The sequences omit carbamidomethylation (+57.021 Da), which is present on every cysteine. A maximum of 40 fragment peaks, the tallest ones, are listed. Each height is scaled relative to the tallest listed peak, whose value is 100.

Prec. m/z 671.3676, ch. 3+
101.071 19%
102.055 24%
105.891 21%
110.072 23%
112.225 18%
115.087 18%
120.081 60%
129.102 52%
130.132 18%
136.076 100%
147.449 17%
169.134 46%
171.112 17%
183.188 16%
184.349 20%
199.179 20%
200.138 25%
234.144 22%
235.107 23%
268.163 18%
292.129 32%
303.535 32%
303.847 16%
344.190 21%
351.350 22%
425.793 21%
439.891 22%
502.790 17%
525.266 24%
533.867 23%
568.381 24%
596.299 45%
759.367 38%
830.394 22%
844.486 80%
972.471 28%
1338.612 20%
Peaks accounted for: 234.144 [y2] | 525.266 [y4] | 596.299 [y5] | 759.367 [y6] | 830.394 [y7] | 972.471 [y9] | 568.381 [b5] | 844.486 [b7] | 129.102 [y1-H2O] | 344.190 [y3-H2O] | 171.112 [int VA] | 235.107 [int AY] | 268.163 [int PVA] | 292.129 [int YQ] | 101.071 [imm. Q] | 102.055 [imm. E] | 120.081 [imm. F] | 136.076 [imm. Y]
Proposed sequence: KVNLLFEPVAAAYAYQSK - fairly high, 90%
PTMs: none | Elemental formula: C95H146N22O26 | Precursor error: +1.5 ppm | Intensity explained: 61% | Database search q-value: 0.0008 | Observed mass: 2011.081 Da | Order not shown by the fragments: K1-L5, F6-E7, P8-V9, Y15-Q16, S17-K18

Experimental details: Source species: Anncaliia algerae. The study sought new polar tube proteins of the microsporidian Anncaliia algerae. Polar tubes were purified from germinated spores, and their proteins were extracted in three ways (total extract, SDS extract, and sequential SDS then DTT extract) and identified by LC-MS/MS. Spores germinated 2 h at 20 °C; polar tubes sonicated and purified by centrifugation; proteins extracted (total SDS/DTT, SDS, or sequential SDS then DTT), trypsin digested; nano-LC C18, Q Exactive HF-X, data-dependent acquisition, Mascot search. Sample details: material: purified polar tubes from germinated spores; extract: total extract: 2.5% SDS with 100 mM DTT. Digested with trypsin. Ions fragmented via HCD.